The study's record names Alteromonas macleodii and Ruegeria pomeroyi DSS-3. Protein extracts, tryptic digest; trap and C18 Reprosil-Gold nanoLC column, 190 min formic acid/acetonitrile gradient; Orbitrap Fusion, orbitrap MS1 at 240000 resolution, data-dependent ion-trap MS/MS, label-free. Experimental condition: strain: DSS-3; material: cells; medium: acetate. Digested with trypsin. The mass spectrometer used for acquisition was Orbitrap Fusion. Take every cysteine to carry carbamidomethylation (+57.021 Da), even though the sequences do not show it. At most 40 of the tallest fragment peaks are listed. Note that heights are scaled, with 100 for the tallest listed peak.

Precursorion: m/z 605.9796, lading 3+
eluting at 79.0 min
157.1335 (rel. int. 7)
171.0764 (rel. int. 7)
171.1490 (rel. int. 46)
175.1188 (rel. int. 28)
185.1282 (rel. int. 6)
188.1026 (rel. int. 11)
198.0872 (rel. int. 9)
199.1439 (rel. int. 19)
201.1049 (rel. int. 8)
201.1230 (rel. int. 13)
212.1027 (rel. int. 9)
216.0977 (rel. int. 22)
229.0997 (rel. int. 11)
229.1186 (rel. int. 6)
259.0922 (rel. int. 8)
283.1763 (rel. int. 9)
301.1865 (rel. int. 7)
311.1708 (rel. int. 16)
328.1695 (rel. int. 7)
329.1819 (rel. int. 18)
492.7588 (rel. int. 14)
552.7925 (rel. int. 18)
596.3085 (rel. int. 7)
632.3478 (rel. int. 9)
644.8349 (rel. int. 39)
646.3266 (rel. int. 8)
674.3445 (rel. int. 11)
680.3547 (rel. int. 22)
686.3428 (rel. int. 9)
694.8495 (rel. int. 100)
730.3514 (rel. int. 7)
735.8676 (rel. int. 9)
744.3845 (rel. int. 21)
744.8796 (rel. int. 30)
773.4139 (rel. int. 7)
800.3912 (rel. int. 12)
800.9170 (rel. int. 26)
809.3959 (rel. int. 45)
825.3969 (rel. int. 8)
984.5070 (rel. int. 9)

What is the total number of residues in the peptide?
Number of residues: 16.

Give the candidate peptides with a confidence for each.
VVEEAPSPFLDEATRR
Certainty: 99%

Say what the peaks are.
171.1490 a2
175.1188 y1
199.1439 b2
201.1230 int. VE-CO
229.1186 int. VE
259.0922 int. EE
552.7925 y9²⁺
596.3085 y10²⁺
632.3478 y5
644.8349 y11²⁺
680.3547 y12²⁺
730.3514 y6-NH3
735.8676 y13-H2O²⁺
744.8796 y13²⁺
800.3912 y14-H2O²⁺
809.3959 b8

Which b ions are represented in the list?
b2 and b8.

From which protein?
Propionyl-CoA carboxylase alpha chain (pccA, Q5LUF3, Ruegeria pomeroyi), residues 238 to 253.